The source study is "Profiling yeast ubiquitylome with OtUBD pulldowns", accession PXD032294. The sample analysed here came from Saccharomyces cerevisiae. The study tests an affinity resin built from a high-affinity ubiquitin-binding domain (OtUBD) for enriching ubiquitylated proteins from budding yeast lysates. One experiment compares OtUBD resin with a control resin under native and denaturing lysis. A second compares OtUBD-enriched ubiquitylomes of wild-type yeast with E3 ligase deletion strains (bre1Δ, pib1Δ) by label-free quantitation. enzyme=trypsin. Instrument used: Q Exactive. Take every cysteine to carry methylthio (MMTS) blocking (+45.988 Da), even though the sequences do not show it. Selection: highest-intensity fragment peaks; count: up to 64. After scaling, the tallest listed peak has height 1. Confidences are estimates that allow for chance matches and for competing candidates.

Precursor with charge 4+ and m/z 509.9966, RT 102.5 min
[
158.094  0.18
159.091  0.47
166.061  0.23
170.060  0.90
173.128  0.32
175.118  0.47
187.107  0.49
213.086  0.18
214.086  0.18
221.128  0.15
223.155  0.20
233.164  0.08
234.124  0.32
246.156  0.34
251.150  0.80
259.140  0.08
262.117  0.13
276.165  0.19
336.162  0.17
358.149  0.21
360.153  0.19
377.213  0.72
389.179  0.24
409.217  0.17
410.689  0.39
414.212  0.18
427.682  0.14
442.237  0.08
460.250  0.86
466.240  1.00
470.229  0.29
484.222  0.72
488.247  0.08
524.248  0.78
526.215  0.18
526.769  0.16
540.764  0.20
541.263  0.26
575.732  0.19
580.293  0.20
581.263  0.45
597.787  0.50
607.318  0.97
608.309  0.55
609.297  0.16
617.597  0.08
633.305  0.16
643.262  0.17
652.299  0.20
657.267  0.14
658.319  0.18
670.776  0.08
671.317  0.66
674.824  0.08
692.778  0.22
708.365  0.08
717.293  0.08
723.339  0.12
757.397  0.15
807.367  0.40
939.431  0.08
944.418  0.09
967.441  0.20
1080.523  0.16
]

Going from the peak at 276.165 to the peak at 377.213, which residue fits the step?
The interval measures 101.048 and matches threonine (T), residue mass 101.048.

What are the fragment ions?
175.118 -> y1; 276.165 -> y2; 377.213 -> y3; 524.248 -> y4; 671.317 -> y5; 336.162 -> y5(2+); 609.297 -> y10(2+); 251.150 -> b2; 414.212 -> b3; 410.689 -> b7(2+); 967.441 -> b8; 484.222 -> b8(2+); 1080.523 -> b9; 540.764 -> b9(2+); 597.787 -> b10(2+); 633.305 -> b11(2+); 158.094 -> y1-17; 259.140 -> y2-17; 460.250 -> y4-64; 607.318 -> y5-64; 708.365 -> y6-64; 939.431 -> y8-18; 674.824 -> b12-18(2+); 223.155 -> a2; 358.149 -> internal HYG; 360.153 -> internal PDF; 658.319 -> internal PDFINA; 541.263 -> b9(2+) iso1

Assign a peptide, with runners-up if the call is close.
LHYGHPDFINATFM[Oxidation]TTR (99%)

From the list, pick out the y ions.
y1, y2, y3, y4, y5 and y10.

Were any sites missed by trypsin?
The peptide contains none.

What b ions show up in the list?
b2, b3, b7, b8, b9, b10 and b11.